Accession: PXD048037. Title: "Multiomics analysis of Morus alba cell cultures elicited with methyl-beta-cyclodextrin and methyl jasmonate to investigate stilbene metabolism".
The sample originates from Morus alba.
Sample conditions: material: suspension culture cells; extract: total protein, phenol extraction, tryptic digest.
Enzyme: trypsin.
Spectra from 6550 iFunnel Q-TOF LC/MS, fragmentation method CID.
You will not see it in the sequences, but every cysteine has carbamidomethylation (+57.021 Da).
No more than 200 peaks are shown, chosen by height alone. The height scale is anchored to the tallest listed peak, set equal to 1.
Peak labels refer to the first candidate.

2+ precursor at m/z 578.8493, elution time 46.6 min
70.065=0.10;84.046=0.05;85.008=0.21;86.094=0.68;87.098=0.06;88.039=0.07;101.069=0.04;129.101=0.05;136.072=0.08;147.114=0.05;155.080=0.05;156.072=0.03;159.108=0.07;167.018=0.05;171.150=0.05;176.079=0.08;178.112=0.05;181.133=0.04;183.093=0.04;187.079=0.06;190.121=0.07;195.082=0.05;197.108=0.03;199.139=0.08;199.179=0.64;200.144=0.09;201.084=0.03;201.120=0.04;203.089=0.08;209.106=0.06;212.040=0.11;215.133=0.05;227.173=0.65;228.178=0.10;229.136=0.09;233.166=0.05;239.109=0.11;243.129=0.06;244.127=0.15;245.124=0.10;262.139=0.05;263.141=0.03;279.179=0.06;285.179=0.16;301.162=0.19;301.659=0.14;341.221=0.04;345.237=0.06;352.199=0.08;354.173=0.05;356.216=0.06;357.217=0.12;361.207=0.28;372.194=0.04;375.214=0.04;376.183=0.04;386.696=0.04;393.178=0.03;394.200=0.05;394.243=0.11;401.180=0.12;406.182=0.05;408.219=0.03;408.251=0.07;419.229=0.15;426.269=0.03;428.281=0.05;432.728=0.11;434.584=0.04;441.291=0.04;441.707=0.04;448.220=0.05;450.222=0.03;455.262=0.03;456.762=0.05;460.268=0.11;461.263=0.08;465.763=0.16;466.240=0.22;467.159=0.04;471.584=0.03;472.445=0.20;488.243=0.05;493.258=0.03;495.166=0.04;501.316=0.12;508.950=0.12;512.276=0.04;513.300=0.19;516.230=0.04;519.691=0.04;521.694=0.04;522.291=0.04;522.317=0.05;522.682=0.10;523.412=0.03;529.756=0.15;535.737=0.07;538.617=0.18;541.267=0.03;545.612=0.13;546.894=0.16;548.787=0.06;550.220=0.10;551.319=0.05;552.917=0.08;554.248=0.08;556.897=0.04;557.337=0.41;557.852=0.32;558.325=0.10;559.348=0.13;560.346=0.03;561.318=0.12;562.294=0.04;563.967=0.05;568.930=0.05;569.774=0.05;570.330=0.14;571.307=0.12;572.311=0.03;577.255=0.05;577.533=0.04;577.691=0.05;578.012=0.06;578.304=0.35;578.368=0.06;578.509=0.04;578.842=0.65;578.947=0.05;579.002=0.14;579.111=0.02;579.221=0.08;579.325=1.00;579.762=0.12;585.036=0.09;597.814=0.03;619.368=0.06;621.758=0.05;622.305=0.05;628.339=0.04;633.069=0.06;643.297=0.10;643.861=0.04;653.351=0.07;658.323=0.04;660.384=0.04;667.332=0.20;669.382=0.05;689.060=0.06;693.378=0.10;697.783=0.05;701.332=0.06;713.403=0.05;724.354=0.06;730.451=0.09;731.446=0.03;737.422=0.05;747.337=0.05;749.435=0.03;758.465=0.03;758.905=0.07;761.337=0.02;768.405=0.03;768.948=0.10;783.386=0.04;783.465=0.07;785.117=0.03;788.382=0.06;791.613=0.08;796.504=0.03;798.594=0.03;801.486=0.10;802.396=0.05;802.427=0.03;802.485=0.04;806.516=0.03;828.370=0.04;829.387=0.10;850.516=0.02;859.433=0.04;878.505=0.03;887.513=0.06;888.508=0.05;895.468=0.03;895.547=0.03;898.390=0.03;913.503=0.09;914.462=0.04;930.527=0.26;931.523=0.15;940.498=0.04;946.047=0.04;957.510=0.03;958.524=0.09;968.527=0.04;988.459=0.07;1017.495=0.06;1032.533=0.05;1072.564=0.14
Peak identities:
  147.114 y1
  262.139 y2
  361.207 y3
  460.268 y4
  559.348 y5
  730.451 y6
  801.486 y7
  930.527 y8
  465.763 y8++
  522.317 y9++
  227.173 b2
  356.216 b3
  796.504 b7
  895.547 b8
  244.127 y2-H2O
  357.217 y6-NH3++
  783.465 y7-H2O
  913.503 y8-NH3
  456.762 y8-H2O++
  513.300 y9-H2O++
  199.179 a2
  570.330 parent-NH3++
  84.046 immonium E-H2O
  86.094 immonium L/I
  88.039 immonium D
  87.098 immonium L/I isotope
  228.178 b2 isotope
  560.346 y5 isotope
  802.485 y7 isotope
  931.523 y8 isotope
Rank 1: LLEAK[Carbamyl]VVVDK
ID confidence: 0.90
Alternatives: -
Share of listed intensity explained: 26% | Bond coverage: 9 of 9 | Source protein: Glycine-rich RNA-binding protein (L484_020646, W9SH74) | Observed mass: 1155.684 Da